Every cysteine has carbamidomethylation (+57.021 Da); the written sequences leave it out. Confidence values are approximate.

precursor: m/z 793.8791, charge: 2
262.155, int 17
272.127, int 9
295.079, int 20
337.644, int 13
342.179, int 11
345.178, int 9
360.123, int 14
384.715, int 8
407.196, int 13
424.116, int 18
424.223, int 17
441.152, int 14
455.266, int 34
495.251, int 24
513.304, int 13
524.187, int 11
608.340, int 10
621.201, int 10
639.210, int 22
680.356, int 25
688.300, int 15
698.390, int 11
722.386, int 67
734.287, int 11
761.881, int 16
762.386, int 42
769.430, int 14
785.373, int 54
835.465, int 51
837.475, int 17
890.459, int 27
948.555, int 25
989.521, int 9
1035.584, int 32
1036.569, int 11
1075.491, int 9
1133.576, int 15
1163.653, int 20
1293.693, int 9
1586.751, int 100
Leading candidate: M[Oxidation]M[Oxidation]EQSLLNLAYNK (very strong)
Elemental formula: C67H111N17O23S2; Precursor mass error: -2.8 ppm; Explained intensity: 63%; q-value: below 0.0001; Protein match: Uncharacterized protein C4C3.09 (SPBC4C3.09, O43062); Neutral mass: 1585.744 Da; Order not shown by the fragments: Y11-K13
Fragment assignments: 295.08 = b2 | 360.12 = b3-CH4SO | 407.20 = y3-NH3 | 424.12 = b3 | 424.22 = y3 | 495.25 = y4 | 608.34 = y5 | 621.20 = b5-H2O | 639.21 = b5 | 688.30 = b6-CH4SO | 722.39 = y6 | 734.29 = b6-H2O | 761.88 = p-CH4SO^2 | 785.37 = p-NH3^2 | 835.47 = y7 | 948.56 = y8 | 1035.58 = y9 | 1075.49 = b9-NH3 | 1163.65 = y10 | 1586.75 = p

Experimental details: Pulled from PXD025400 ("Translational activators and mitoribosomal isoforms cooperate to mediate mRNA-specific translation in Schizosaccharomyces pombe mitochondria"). In terms of species, the sample is from Schizosaccharomyces pombe 927. Digestion: trypsin. The mass spectrometer used for acquisition was timsTOF Pro.